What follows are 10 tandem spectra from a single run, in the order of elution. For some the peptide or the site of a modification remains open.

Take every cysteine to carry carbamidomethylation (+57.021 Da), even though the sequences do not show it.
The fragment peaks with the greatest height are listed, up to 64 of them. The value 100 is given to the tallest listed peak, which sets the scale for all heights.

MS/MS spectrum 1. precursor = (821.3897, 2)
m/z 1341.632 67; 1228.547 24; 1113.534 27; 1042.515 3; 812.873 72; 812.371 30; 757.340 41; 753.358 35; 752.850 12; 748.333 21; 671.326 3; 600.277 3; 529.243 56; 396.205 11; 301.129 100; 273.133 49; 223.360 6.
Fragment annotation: {"273.133": "a2", "301.129": "b2", "396.205": "y7^2", "529.243": "b4", "600.277": "b5", "671.326": "y12^2", "748.333": "b13^2", "752.850": "y13^2", "812.371": "parent-H2O^2", "812.873": "parent-NH3^2", "1042.515": "y9", "1113.534": "y10", "1228.547": "y11", "1341.632": "y12"}
Match: HYLDAHNNSTRGEK (99%)
Elemental formula: C68H104N24O24 | Organism: Pseudomonas putida

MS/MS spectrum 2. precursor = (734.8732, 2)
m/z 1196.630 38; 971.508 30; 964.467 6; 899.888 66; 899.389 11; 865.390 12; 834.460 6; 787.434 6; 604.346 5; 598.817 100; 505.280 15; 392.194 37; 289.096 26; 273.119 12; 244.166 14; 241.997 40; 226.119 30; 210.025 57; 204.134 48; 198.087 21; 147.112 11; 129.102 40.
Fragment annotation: {"129.102": "y1-H2O", "147.112": "y1", "204.134": "y2", "226.119": "int QP", "273.119": "b3", "392.194": "y4", "505.280": "y5", "598.817": "y11^2", "604.346": "y6", "834.460": "y8", "865.390": "b8", "964.467": "b9", "971.508": "y9", "1196.630": "y11"}
Match: SGQPQHMVVLGMGK (99%)
Elemental formula: C62H105N19O18S2 | Organism: Pseudomonas putida

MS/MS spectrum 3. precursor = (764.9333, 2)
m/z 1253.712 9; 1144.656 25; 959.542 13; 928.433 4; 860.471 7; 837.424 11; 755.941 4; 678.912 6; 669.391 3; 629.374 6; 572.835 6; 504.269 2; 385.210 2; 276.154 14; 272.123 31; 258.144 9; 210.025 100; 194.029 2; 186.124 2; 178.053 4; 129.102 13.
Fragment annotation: {"129.102": "y1-H2O", "186.124": "int GK", "258.144": "y2-H2O", "272.123": "b3", "276.154": "y2", "385.210": "b4", "504.269": "y4", "572.835": "y10^2", "629.374": "y11^2", "669.391": "b7", "678.912": "y12^2", "755.941": "parent-H2O^2", "860.471": "y7", "959.542": "y8", "1144.656": "y10", "1253.712": "b12"}
Match: GDVIGKVEVKLDEK (99%)
Elemental formula: C67H117N17O23 | Organism: Pseudomonas putida

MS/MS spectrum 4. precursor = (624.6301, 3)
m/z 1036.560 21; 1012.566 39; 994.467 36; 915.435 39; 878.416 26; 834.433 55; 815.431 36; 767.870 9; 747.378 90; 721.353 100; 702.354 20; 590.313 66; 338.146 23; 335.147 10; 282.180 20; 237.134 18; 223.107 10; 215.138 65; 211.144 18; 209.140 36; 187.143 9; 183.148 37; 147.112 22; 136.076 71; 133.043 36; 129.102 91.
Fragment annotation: {"129.102": "y1-H2O", "133.043": "imm(C(cam))", "147.112": "y1", "183.148": "int PL-CO", "211.144": "int PL", "282.180": "int PLA", "338.146": "b3", "590.313": "y5", "721.353": "y6", "747.378": "b8", "767.870": "y14^2", "834.433": "y7", "878.416": "b9", "994.467": "y8"}
Match: EAHPLAGAMCLMADEKK (90%)
Elemental formula: C78H130N22O25S3 | Organism: Pseudomonas putida

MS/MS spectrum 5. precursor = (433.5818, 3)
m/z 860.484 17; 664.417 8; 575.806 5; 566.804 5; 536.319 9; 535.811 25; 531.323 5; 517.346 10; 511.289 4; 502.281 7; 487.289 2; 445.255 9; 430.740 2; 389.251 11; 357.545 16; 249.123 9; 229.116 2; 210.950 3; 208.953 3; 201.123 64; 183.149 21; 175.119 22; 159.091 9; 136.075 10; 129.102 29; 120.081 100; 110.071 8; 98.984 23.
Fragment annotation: {"175.119": "y1", "201.123": "a2", "229.116": "b2", "357.545": "y9^3", "430.740": "y7^2", "487.289": "y8^2", "531.323": "y4", "535.811": "y9^2", "860.484": "y7"}
Match: DLPIDTLKLDR (75%) / DLPIDTLKIDR (25%)

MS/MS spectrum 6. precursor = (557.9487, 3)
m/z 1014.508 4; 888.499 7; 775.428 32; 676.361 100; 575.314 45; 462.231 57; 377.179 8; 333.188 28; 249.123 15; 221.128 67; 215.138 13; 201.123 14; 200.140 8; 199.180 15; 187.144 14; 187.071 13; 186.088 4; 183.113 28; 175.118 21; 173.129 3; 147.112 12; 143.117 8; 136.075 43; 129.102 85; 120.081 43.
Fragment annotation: {"120.081": "imm(F)", "173.129": "int TV-CO", "175.118": "y1", "183.113": "int TV-H2O", "186.088": "int GQ", "187.144": "int TL-CO", "201.123": "int TV", "215.138": "int TL", "221.128": "a2", "249.123": "b2", "333.188": "y3", "377.179": "b3", "462.231": "y4", "575.314": "y5", "676.361": "y6", "775.428": "y7"}
Match: TFQFGQSTVTLETGR (99%)
Elemental formula: C73H114N20O25 | Organism: Pseudomonas putida

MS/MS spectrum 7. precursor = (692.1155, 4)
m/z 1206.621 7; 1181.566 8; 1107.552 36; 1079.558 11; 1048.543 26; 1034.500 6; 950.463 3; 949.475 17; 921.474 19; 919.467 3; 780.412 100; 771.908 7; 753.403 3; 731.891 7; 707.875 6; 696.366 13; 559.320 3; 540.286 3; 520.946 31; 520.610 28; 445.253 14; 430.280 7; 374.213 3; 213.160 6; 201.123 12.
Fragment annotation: {"430.280": "y4", "520.610": "y14^3", "520.946": "y14^3 M+1", "559.320": "y5", "696.366": "y12^2", "731.891": "y13^2", "771.908": "y14-NH3^2", "780.412": "y14^2", "921.474": "b9", "949.475": "y8", "1048.543": "y9", "1079.558": "a10", "1107.552": "b10", "1206.621": "b11"}
Match: VAQLHIDSGWVPANTKVNEFEAAIR (90%)
Elemental formula: C124H193N35O37 | Organism: Pseudomonas putida

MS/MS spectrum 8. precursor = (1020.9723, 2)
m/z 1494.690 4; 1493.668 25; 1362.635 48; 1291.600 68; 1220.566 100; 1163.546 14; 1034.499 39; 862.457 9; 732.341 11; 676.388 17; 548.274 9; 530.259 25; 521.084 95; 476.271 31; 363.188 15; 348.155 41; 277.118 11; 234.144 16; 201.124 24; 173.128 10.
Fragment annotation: {"173.128": "a2", "201.124": "b2", "234.144": "y2", "277.118": "int FE", "348.155": "int FEA", "363.188": "y3", "476.271": "y4", "530.259": "b5-H2O", "548.274": "b5", "676.388": "y6", "732.341": "b7-H2O", "862.457": "y8", "1034.499": "y10", "1163.546": "y11", "1220.566": "y12", "1291.600": "y13", "1362.635": "y14", "1493.668": "y15"}
Match: TVFEAMAAGEGDADSIIESK (99%)
Elemental formula: C86H137N21O34S | Organism: Pseudomonas putida

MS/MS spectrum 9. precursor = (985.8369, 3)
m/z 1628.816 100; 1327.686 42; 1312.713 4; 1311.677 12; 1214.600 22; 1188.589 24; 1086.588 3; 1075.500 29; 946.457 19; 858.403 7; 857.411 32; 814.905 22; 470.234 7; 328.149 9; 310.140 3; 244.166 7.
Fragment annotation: {"310.140": "int PET-H2O", "328.149": "int PET", "470.234": "y4", "814.905": "y14^2", "946.457": "y8", "1075.500": "y9", "1188.589": "y10", "1214.600": "b12", "1327.686": "b13", "1628.816": "y14"}
Match: AKAPMISVNCAAIPETLIESELFGHEK (60%)

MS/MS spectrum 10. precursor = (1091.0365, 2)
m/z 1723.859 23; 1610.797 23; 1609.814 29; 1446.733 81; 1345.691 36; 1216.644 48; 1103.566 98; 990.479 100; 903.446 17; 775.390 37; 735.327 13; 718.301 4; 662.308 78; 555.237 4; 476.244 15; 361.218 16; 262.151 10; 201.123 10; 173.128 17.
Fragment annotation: {"173.128": "a2", "201.123": "b2", "262.151": "y2", "361.218": "y3", "476.244": "y4", "555.237": "b5-NH3", "662.308": "y6", "718.301": "b6-NH3", "735.327": "b6", "775.390": "y7", "903.446": "y8", "990.479": "y9", "1103.566": "y10", "1216.644": "y11", "1345.691": "y12", "1446.733": "y13", "1609.814": "y14", "1723.859": "y15"}
Match: SLEQNYTEILSQIGEDVSR (50%) / SLEQNYTEILSQLGEDVSR (50%)

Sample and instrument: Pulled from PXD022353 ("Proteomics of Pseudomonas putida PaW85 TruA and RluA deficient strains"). Organism of origin: Pseudomonas putida KT2440. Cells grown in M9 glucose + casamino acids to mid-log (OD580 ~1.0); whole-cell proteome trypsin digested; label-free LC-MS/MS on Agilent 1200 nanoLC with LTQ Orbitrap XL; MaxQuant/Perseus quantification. The digest was prepared with trypsin. The measurements were made on LTQ Orbitrap XL.